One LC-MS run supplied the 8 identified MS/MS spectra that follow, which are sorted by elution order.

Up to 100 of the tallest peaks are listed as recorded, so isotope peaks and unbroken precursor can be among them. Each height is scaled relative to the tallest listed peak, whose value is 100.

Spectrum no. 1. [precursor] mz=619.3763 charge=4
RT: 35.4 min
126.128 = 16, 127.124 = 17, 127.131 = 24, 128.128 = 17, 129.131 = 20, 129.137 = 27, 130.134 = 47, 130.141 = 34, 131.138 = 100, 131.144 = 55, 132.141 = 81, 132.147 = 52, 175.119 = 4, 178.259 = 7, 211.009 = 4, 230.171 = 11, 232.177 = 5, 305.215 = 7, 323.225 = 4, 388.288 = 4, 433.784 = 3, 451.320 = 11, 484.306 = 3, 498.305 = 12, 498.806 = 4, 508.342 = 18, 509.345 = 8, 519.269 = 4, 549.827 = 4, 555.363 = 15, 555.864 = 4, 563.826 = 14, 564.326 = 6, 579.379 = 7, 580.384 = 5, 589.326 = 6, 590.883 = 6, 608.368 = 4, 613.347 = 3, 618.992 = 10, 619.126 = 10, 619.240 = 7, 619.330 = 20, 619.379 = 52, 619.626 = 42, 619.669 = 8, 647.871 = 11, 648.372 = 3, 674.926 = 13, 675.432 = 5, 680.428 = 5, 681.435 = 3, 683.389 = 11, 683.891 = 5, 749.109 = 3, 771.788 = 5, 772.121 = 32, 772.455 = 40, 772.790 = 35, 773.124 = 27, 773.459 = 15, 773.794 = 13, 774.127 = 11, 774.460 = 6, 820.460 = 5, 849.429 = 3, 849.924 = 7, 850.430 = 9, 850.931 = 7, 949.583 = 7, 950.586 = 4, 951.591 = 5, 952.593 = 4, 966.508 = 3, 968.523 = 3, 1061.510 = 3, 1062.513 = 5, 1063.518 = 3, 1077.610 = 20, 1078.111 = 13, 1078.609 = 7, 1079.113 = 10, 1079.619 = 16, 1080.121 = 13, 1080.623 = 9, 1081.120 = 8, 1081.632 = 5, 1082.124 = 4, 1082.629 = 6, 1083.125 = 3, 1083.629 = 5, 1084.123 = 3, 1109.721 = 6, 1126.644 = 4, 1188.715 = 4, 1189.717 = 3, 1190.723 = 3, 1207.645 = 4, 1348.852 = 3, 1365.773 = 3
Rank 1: (+304.21)-K(+304.21)EEMPAAPEK(+304.21)K(+304.21)
Estimated probability: 99%
Could also be: nothing close
Formula: C86[13C]28H192N18[15N]8O30S
Precursor error: +1.6 ppm
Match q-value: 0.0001
From protein: Neurofilament heavy polypeptide (Nefh, P19246)
Location: 1011-1021
Measured neutral mass: 2473.476 Da
Order taken from the database: K1-E2, P5-A6, P8-K10
Peak labels: 131.14 -> reporter ion | 132.14 -> reporter ion | 131.14 -> reporter ion | 132.15 -> reporter ion | 619.38 -> precursor++++ | 130.13 -> reporter ion | 619.63 -> precursor++++ isotope | 130.14 -> reporter ion | 129.14 -> reporter ion | 127.13 -> reporter ion | 129.13 -> reporter ion | 127.12 -> reporter ion | 128.13 -> reporter ion | 126.13 -> reporter ion | 555.36 -> y4++ | 563.83 -> b4++ | 674.93 -> y7++ | 498.31 -> b3++ | 451.32 -> y1 | 647.87 -> b6++ | 683.39 -> b7++ | 305.22 -> tag ion | 1109.72 -> y4 | 564.33 -> b4++ isotope | 590.88 -> y5++ | 683.89 -> b7++ isotope | 675.43 -> y7++ isotope | 555.86 -> y4++ isotope | 1126.64 -> b4 | 498.81 -> b3++ isotope | 433.78 -> b2++ | 1365.77 -> b7 | 648.37 -> b6++ isotope | 1348.85 -> y7

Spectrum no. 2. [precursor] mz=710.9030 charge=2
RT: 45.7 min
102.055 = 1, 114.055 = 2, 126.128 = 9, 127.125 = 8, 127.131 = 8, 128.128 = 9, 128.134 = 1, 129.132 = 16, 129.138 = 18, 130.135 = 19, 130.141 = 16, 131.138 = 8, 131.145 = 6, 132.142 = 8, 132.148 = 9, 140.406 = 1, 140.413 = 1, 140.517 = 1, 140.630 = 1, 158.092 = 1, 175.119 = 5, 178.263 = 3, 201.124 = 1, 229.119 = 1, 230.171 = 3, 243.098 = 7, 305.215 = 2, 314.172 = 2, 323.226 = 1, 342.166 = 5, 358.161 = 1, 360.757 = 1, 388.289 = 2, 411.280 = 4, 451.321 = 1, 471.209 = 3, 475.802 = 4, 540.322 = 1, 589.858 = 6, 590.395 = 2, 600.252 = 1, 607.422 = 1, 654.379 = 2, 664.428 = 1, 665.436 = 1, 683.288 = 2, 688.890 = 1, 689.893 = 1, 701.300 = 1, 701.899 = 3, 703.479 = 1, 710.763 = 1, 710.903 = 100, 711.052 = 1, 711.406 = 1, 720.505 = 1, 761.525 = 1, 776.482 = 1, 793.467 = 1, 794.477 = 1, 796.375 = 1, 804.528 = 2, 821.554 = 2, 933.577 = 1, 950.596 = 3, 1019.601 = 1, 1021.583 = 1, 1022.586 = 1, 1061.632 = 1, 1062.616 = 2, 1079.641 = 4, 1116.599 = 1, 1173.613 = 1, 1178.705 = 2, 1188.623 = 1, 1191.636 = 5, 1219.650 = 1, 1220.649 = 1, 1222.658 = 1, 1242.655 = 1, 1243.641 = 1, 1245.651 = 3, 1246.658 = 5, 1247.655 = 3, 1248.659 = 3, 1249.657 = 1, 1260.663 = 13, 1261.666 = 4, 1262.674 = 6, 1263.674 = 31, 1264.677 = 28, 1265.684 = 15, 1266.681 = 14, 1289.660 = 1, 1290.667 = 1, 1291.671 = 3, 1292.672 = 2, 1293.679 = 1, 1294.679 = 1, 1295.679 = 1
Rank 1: (+42.01)-AEVEETLK(+304.21)R
Estimated probability: 99%
Could also be: nothing close
Formula: C55[13C]7H106N14[15N]2O21
Precursor error: +1.4 ppm
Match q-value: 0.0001
From protein: Dynein light chain roadblock-type 1 (Dynlrb1, P62627)
Location: 2-10
Measured neutral mass: 1419.791 Da
Order taken from the database: none
Peak labels: 710.90 -> precursor++ | 130.14 -> reporter ion | 129.14 -> reporter ion | 129.13 -> reporter ion | 130.14 -> reporter ion | 126.13 -> reporter ion | 128.13 -> reporter ion | 132.15 -> reporter ion | 127.13 -> reporter ion | 131.14 -> reporter ion | 127.13 -> reporter ion | 132.14 -> reporter ion | 243.10 -> b2 | 131.15 -> reporter ion | 589.86 -> y7++ | 342.17 -> b3 | 175.12 -> y1 | 411.28 -> y4++ | 475.80 -> y5++ | 1079.64 -> y6 | 471.21 -> b4 | 701.90 -> precursor-H2O++ | 950.60 -> y5 | 654.38 -> y8++ | 114.06 -> b1 | 590.40 -> y2-NH3 | 821.55 -> y4 | 314.17 -> a3 | 1062.62 -> y6-NH3 | 1178.71 -> y7 | 683.29 -> b6-H2O | 305.22 -> tag ion | 804.53 -> y4-NH3 | 600.25 -> b5 | 933.58 -> y5-NH3 | 102.06 -> E immonium | 703.48 -> y3-NH3 | 701.30 -> b6 | 540.32 -> y6++ | 128.13 -> reporter ion | 358.16 -> internal-EVE | 720.51 -> y3 | 158.09 -> y1-NH3 | 796.38 -> b7-H2O | 607.42 -> y2 | 776.48 -> internal-ETLK(+304.21) | 711.41 -> precursor++ isotope | 1061.63 -> y6-H2O

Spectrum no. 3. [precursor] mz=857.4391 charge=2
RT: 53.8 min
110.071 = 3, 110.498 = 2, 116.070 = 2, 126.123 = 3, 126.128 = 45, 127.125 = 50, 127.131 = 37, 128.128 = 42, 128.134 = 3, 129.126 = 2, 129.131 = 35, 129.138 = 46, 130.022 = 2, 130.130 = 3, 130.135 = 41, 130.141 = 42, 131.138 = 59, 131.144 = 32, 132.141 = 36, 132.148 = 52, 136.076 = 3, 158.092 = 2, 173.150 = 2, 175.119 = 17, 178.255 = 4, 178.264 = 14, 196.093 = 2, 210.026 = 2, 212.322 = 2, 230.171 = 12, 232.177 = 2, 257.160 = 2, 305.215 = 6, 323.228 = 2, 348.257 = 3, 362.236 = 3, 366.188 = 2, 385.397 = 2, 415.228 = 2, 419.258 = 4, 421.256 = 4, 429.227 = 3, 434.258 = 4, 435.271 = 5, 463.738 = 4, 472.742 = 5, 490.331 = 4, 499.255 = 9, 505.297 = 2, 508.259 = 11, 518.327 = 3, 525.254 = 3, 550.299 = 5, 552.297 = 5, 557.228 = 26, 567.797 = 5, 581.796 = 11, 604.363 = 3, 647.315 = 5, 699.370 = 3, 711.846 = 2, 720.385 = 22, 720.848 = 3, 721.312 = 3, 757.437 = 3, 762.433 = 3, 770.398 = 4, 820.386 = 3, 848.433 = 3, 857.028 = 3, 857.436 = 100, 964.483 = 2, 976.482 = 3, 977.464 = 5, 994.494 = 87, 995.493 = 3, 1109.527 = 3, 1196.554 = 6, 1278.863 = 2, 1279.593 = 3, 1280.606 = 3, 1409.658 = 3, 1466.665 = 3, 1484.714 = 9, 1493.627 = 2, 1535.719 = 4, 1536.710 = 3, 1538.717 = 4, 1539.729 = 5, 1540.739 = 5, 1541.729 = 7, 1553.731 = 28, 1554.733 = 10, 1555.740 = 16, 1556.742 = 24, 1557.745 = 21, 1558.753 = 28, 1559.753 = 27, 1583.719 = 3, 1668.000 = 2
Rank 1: (+304.21)-GGVSDHSAFMFVR
Estimated probability: 99%
Could also be: nothing close
Formula: C70[13C]7H117N19[15N]2O21S
Precursor error: +0.4 ppm
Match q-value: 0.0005
From protein: Myomesin 2 (Myom2, Q14BI5)
Location: 361-373
Measured neutral mass: 1712.864 Da
Order taken from the database: none
Peak labels: 857.44 -> precursor++ | 994.49 -> y8 | 131.14 -> reporter ion | 132.15 -> reporter ion | 127.13 -> reporter ion | 129.14 -> reporter ion | 126.13 -> reporter ion | 130.14 -> reporter ion | 128.13 -> reporter ion | 130.14 -> reporter ion | 127.13 -> reporter ion | 132.14 -> reporter ion | 129.13 -> reporter ion | 131.14 -> reporter ion | 720.39 -> b5 | 175.12 -> y1 | 581.80 -> b9++ | 508.26 -> b8++ | 499.26 -> b8-H2O++ | 1196.55 -> y10 | 305.22 -> tag ion | 647.32 -> b10++ | 472.74 -> b7++ | 552.30 -> y4 | 977.46 -> y8-NH3 | 490.33 -> a3 | 770.40 -> y6 | 421.26 -> y3 | 419.26 -> b2 | 463.74 -> b7-H2O++ | 518.33 -> b3 | 699.37 -> y5 | 1109.53 -> y9 | 362.24 -> b1 | 110.07 -> H immonium | 995.49 -> y8 isotope | 525.25 -> internal-FMFV | 128.13 -> reporter ion | 848.43 -> precursor-H2O++ | 720.85 -> b11++ | 429.23 -> b6++ | 126.12 -> reporter ion | 130.13 -> reporter ion | 976.48 -> y8-H2O | 129.13 -> reporter ion | 711.85 -> b11-H2O++ | 257.16 -> y2-NH3 | 158.09 -> y1-NH3

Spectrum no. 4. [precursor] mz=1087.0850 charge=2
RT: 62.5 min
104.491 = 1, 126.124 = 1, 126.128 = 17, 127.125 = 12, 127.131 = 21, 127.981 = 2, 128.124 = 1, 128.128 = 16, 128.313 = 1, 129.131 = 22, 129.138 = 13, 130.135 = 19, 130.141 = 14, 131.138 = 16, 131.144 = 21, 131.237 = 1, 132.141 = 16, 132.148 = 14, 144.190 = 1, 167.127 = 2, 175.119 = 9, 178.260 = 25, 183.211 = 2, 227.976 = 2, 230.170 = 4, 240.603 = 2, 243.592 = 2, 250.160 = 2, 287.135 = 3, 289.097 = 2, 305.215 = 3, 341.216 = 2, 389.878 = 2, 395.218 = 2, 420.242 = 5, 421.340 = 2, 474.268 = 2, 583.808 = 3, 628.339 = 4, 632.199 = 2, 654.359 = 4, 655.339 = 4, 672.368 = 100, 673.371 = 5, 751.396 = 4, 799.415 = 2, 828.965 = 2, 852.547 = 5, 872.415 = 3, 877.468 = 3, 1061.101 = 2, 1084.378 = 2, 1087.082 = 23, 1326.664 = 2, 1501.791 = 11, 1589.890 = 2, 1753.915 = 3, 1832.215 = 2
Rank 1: (+304.21)-DK(+304.21)WSNFDPTGLER
Estimated probability: 90%
Could also be: nothing close
Formula: C85[13C]14H151N21[15N]4O29
Precursor error: +4.3 ppm
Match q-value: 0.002
From protein: ATPase family AAA domain-containing protein 3A (Atad3a, Q925I1)
Location: 44-56
Measured neutral mass: 2172.155 Da
Order taken from the database: W3-D7, P8-T9, G10-E12
Peak labels: 672.37 -> y6 | 1087.08 -> precursor++ | 129.13 -> reporter ion | 127.13 -> reporter ion | 131.14 -> reporter ion | 130.14 -> reporter ion | 126.13 -> reporter ion | 132.14 -> reporter ion | 131.14 -> reporter ion | 128.13 -> reporter ion | 132.15 -> reporter ion | 130.14 -> reporter ion | 129.14 -> reporter ion | 127.13 -> reporter ion | 1501.79 -> b7 | 175.12 -> y1 | 420.24 -> b1 | 852.55 -> b2 | 673.37 -> y6 isotope | 655.34 -> y6-NH3 | 751.40 -> b7++ | 654.36 -> y6-H2O | 1753.92 -> y12 | 305.22 -> tag ion | 877.47 -> y12++ | 287.14 -> y2-NH3 | 474.27 -> y4 | 128.12 -> reporter ion | 126.12 -> reporter ion

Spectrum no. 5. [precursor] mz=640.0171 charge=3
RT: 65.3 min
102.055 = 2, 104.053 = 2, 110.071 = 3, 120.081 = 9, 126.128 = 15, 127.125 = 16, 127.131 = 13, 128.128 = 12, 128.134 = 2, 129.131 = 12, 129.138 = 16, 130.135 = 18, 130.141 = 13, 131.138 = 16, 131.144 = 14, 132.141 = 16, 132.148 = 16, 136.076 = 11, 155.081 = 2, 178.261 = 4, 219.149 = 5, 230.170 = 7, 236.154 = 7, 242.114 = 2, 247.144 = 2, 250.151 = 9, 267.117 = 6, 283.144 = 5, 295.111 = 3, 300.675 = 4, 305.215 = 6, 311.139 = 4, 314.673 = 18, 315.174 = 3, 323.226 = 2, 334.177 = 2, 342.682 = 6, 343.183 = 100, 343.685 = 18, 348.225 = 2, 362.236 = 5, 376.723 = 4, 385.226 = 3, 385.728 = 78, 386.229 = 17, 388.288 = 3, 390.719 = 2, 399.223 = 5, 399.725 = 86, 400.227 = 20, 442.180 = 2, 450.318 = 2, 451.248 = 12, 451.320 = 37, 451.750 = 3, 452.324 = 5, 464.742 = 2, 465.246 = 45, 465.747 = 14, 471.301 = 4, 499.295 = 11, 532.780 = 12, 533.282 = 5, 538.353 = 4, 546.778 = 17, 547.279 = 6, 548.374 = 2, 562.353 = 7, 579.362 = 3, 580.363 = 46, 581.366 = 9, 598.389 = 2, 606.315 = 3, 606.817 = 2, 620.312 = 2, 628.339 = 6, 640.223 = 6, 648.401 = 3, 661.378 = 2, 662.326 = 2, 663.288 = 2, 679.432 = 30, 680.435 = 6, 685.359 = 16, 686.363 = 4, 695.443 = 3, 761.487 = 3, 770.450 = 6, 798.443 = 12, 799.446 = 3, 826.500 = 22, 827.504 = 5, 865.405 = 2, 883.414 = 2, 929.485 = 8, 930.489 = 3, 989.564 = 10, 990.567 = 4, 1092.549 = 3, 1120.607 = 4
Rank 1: (+304.21)-GHEGIMYFVEK(+304.21)
Estimated probability: 99%
Could also be: nothing close
Formula: C76[13C]14H138N16[15N]4O23S
Precursor error: -1.1 ppm
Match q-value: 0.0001
From protein: Myomesin-1 (Myom1, Q62234)
Location: 645-655
Measured neutral mass: 1917.029 Da
Order taken from the database: none
Peak labels: 343.18 -> b4++ | 399.73 -> b5++ | 580.36 -> y2 | 465.25 -> b6++ | 451.32 -> y1 | 679.43 -> y3 | 826.50 -> y4 | 400.23 -> b5++ isotope | 314.67 -> b3++ | 343.69 -> b4++ isotope | 130.14 -> reporter ion | 546.78 -> b7++ | 131.14 -> reporter ion | 132.14 -> reporter ion | 127.13 -> reporter ion | 129.14 -> reporter ion | 132.15 -> reporter ion | 685.36 -> b4 | 126.13 -> reporter ion | 465.75 -> b6++ isotope | 131.14 -> reporter ion | 130.14 -> reporter ion | 127.13 -> reporter ion | 129.13 -> reporter ion | 128.13 -> reporter ion | 798.44 -> b5 | 136.08 -> Y immonium | 499.30 -> b2 | 989.56 -> y5 | 581.37 -> y2 isotope | 120.08 -> F immonium | 250.15 -> b2++ | 929.49 -> b6 | 562.35 -> y2-H2O | 680.44 -> y3 isotope | 305.22 -> tag ion | 547.28 -> b7++ isotope | 770.45 -> a5 | 628.34 -> b3 | 267.12 -> internal-MY-CO | 452.32 -> y1 isotope | 283.14 -> internal-YF-CO | 827.50 -> y4 isotope | 362.24 -> b1 | 219.15 -> internal-FV-CO | 311.14 -> internal-YF | 471.30 -> a2 | 686.36 -> b4 isotope | 1120.61 -> y6 | 990.57 -> y5 isotope | 295.11 -> internal-MY | 1092.55 -> b7 | 315.17 -> b3++ isotope | 799.45 -> b5 isotope | 110.07 -> H immonium | 930.49 -> b6 isotope | 102.06 -> E immonium | 620.31 -> b8++ | 247.14 -> internal-FV | 442.18 -> internal-MYF | 104.05 -> M immonium | 390.72 -> b5-H2O++ | 334.18 -> b4-H2O++ | 128.13 -> reporter ion

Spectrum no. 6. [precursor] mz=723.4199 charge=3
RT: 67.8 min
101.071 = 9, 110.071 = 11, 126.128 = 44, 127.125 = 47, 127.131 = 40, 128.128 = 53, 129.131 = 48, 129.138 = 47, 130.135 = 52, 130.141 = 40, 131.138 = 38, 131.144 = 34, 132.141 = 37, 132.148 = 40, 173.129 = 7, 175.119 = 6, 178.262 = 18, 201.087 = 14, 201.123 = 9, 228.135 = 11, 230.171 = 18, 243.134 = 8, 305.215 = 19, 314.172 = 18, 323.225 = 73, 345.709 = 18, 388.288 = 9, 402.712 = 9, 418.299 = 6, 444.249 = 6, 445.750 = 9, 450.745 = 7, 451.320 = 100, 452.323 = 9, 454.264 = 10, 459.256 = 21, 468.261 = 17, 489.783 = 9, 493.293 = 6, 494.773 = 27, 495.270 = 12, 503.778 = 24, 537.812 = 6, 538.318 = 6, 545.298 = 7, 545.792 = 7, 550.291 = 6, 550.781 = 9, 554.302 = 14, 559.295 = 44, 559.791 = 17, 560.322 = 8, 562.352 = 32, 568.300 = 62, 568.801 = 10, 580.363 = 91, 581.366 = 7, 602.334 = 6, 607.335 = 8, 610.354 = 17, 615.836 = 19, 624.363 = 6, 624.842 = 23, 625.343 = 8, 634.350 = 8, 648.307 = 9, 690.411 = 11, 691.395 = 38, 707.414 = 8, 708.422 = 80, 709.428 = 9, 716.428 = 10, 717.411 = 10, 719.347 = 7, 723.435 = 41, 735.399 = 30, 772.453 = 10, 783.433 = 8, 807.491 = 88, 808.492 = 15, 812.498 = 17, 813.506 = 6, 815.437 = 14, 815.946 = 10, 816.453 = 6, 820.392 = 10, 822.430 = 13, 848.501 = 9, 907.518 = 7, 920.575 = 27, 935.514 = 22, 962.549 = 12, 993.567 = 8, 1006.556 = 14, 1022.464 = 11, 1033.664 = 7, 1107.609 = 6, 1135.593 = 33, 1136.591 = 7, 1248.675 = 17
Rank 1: (+304.21)-TSGGQSLAELIVQEK(+304.21)
Estimated probability: 99%
Could also be: nothing close
Formula: C82[13C]14H164N20[15N]4O31
Precursor error: +1.5 ppm
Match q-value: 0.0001
From protein: Myosin-binding protein C, cardiac-type (Mybpc3, O70468)
Location: 525-539
Measured neutral mass: 2167.238 Da
Order taken from the database: T1-S2
Peak labels: 451.32 -> y1 | 580.36 -> y2 | 807.49 -> y4 | 708.42 -> y3 | 128.13 -> reporter ion | 130.14 -> reporter ion | 129.13 -> reporter ion | 127.13 -> reporter ion | 129.14 -> reporter ion | 126.13 -> reporter ion | 132.15 -> reporter ion | 127.13 -> reporter ion | 130.14 -> reporter ion | 131.14 -> reporter ion | 691.40 -> y3-NH3 | 132.14 -> reporter ion | 131.14 -> reporter ion | 1135.59 -> b9 | 562.35 -> y2-H2O | 735.40 -> b5 | 920.58 -> y5 | 935.51 -> b7 | 305.22 -> tag ion | 314.17 -> internal-LAE | 345.71 -> y3-H2O++ | 1248.68 -> b10 | 808.49 -> y4 isotope | 201.09 -> internal-AE | 1006.56 -> b8 | 822.43 -> b6 | 228.14 -> internal-VQ | 690.41 -> y3-H2O | 717.41 -> precursor-H2O+++ | 772.45 -> y11-H2O++ | 201.12 -> internal-SL | 452.32 -> y1 isotope | 101.07 -> Q immonium | 709.43 -> y3 isotope | 607.34 -> b4 | 243.13 -> internal-EL | 1033.66 -> y6 | 907.52 -> a7 | 173.13 -> internal-SL-CO | 1136.59 -> b9 isotope | 581.37 -> y2 isotope | 493.29 -> b2

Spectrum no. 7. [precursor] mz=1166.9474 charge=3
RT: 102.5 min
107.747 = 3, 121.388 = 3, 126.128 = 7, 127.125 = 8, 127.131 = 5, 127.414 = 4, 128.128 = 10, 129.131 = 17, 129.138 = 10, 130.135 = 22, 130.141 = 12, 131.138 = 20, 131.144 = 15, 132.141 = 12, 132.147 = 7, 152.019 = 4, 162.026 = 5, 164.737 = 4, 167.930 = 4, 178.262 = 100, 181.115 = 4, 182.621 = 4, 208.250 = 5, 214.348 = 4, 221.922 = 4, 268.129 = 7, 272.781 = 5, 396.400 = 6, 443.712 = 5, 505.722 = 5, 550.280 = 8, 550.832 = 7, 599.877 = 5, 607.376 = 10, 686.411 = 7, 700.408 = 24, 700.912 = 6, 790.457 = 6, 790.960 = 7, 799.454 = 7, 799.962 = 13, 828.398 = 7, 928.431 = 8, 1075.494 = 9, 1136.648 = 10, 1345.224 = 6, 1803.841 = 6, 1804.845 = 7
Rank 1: (+304.21)-EK(+304.21)YAIGEPTVPSTLAEEFTYNPFMR
Estimated probability: 90%
Could also be: nothing close
Formula: C148[13C]14H246N32[15N]4O47S
Precursor error: +4.7 ppm
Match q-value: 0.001
From protein: Hydroxyacylglutathione hydrolase, mitochondrial (Hagh, Q99KB8)
Location: 251-275
Measured neutral mass: 3497.820 Da
Order taken from the database: E1-A4, G6-E7, P8-T9, V10-E17, T19-N21, P22-R25
Peak labels: 700.41 -> b7++ | 130.14 -> reporter ion | 131.14 -> reporter ion | 129.13 -> reporter ion | 131.14 -> reporter ion | 799.96 -> b9++ isotope | 130.14 -> reporter ion | 132.14 -> reporter ion | 129.14 -> reporter ion | 128.13 -> reporter ion | 607.38 -> b5++ | 1075.49 -> y8 | 127.13 -> reporter ion | 550.28 -> y4 | 928.43 -> y7 | 126.13 -> reporter ion | 132.15 -> reporter ion | 550.83 -> b4++ | 790.96 -> b9-H2O++ isotope | 799.45 -> b9++ | 790.46 -> b9-H2O++ | 700.91 -> b7++ isotope | 127.13 -> reporter ion

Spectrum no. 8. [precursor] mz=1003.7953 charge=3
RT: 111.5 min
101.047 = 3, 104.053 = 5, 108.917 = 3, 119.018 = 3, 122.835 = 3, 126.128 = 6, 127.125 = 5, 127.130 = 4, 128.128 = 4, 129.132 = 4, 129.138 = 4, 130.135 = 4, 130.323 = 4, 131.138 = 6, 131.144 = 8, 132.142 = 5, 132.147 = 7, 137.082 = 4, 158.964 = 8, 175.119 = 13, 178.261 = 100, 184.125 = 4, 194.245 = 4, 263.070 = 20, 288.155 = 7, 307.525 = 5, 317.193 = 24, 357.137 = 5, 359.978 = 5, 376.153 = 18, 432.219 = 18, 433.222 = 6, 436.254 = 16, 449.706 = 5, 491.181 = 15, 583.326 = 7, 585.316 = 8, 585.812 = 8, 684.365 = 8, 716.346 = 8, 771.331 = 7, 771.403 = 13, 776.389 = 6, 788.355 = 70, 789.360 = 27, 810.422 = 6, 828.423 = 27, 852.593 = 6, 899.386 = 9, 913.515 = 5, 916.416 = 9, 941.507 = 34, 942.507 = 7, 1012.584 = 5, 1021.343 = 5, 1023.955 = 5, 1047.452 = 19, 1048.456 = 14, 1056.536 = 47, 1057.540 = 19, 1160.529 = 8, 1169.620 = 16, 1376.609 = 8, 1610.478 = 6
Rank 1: (+304.21)-MFTSGIDLM(+15.99)DMASELMQPSGDDAAR
Estimated probability: 85%
Could also be: (+304.21)-MFTSGIDLMDM(+15.99)ASELMQPSGDDAAR - 15%
Formula: C118[13C]7H202N30[15N]2O45S4
Precursor error: +2.7 ppm
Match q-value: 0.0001
From protein: Delta(3,5)-Delta(2,4)-dienoyl-CoA isomerase, mitochondrial (Ech1, O35459)
Location: 112-136
Measured neutral mass: 3008.364 Da
Order taken from the database: M9-A12, S13-E14, P18-D21
Peak labels (first sequence): 788.36 -> y8 | 1056.54 -> b7 | 941.51 -> b6 | 828.42 -> b5 | 789.36 -> y8 isotope | 317.19 -> y3 | 263.07 -> internal-M(+15.99)D | 1047.45 -> y10 | 1057.54 -> b7 isotope | 432.22 -> y4 | 376.15 -> internal-DLM(+15.99) | 1169.62 -> b8 | 436.25 -> b1 | 491.18 -> internal-DLM(+15.99)D | 1048.46 -> y10 isotope | 175.12 -> y1 | 771.40 -> b4 | 916.42 -> y9 | 899.39 -> y9-NH3 | 1160.53 -> y11 | 684.37 -> b3 | 1376.61 -> y13 | 131.14 -> reporter ion | 583.33 -> b2 | 942.51 -> b6 isotope | 132.15 -> reporter ion | 771.33 -> y8-NH3 | 131.14 -> reporter ion | 433.22 -> y4 isotope | 126.13 -> reporter ion | 449.71 -> y9-H2O++ | 104.05 -> M immonium | 913.52 -> a6 | 127.13 -> reporter ion | 132.14 -> reporter ion | 130.14 -> reporter ion | 129.13 -> reporter ion | 129.14 -> reporter ion | 127.13 -> reporter ion | 128.13 -> reporter ion

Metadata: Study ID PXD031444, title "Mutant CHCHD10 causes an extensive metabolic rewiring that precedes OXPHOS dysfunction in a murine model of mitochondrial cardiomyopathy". Derived from Mus musculus. Conditions of this sample: material: heart. Proteins were subjected to digestion with trypsin. Measured on Orbitrap Fusion Lumos (HCD).